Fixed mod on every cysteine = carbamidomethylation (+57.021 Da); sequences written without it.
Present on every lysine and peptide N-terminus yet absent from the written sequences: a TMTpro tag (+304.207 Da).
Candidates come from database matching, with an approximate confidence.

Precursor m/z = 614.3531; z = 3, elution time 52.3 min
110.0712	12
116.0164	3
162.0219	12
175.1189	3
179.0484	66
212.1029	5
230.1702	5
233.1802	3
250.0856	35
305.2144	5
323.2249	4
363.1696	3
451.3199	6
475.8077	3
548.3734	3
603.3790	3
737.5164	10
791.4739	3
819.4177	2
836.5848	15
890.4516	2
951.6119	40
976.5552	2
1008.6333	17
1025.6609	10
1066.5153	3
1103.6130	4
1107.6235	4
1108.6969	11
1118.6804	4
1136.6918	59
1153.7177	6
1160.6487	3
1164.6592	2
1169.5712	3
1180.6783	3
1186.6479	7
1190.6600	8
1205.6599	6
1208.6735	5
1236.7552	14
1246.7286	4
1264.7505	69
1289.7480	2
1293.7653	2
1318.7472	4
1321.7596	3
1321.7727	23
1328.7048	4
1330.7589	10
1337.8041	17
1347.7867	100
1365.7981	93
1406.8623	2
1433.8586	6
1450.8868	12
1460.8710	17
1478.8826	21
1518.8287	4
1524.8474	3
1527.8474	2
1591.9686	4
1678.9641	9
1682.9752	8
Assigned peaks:
1347.7867: b7-18
1365.7981: b7
1264.7505: b6
179.0484: y1
1136.6918: b5
951.6119: b3
250.0856: y2
1478.8826: b8
1337.8041: a7
1460.8710: b8-18
1008.6333: b4
836.5848: b2
1236.7552: a6
1450.8868: a8
1108.6969: a5
737.5164: b1
305.2144: intact tag
1118.6804: b5-18
1246.7286: b6-18
1591.9686: b9
363.1696: y3
Best hit: KVDGQQTIIAC
Certainty: 99%
Lower-ranked matches: none close
PTMs: only the fixed ones; Mass error: +0.1 ppm; Matched intensity: 74%; Cleavages seen: 10 of 10; Protein: F-actin-capping protein subunit alpha-2 (Capza2, Q3T1K5); Residues: 147-157; Measured neutral mass: 1840.037 Da; Specificity: one end was not made by the enzyme

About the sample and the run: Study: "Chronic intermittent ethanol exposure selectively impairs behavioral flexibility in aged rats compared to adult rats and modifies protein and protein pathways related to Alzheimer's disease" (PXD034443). The sample analysed here came from Rattus norvegicus. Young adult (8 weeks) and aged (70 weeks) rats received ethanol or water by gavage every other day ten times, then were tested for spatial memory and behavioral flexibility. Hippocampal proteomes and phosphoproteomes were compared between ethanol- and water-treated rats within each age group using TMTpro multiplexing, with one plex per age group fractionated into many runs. Recorded for this sample: material: hippocampus; time: aged (70 weeks old at start); tmt mix: ethanol gavage and water gavage rats; fraction: 17. Proteolytic enzyme: trypsin. The mass spectrometer used for acquisition was Q Exactive HF.